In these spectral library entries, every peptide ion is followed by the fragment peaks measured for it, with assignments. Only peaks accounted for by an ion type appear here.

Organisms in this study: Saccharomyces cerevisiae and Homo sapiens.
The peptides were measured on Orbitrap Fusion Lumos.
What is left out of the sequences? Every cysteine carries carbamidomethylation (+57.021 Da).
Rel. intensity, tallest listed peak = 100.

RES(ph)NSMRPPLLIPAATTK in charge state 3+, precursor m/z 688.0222
230.150	2	y2-H2O
240.134	2	internal PAA
248.161	11	y2
286.151	4	b2
349.209	5	y3
355.173	5	b3-H3PO4
422.199	4	b7-H3PO4 2+
471.187	5	b7 2+
561.353	2	y11 2+
561.854	3	y11 2+ M+1
588.336	9	y6
624.781	2	b10 2+
632.337	2	b11-H3PO4 2+
632.838	3	b11-H3PO4 2+ M+1
655.364	100	precursor-H3PO4 3+
681.324	7	b11 2+
682.019	10	precursor-H2O 3+
682.351	14	precursor-NH3 3+
737.866	14	b12 2+
772.924	2	b14-H3PO4 2+
805.458	4	y15 2+
808.440	7	b15-H3PO4 2+
821.912	3	b14 2+
822.412	4	b14 2+ M+1
839.971	2	y16-H3PO4 2+
857.429	6	b15 2+
858.966	6	b16-H3PO4 2+
898.947	7	b16-H2O 2+
907.955	2	b16 2+
908.456	2	b16 2+ M+1
909.489	4	b17-H3PO4 2+
941.367	2	b7
949.974	2	b17-NH3 2+
1121.694	6	y11
Certainty: 0.90
Not ruled out: RESNS(ph)MRPPLLIPAATTK [0.05]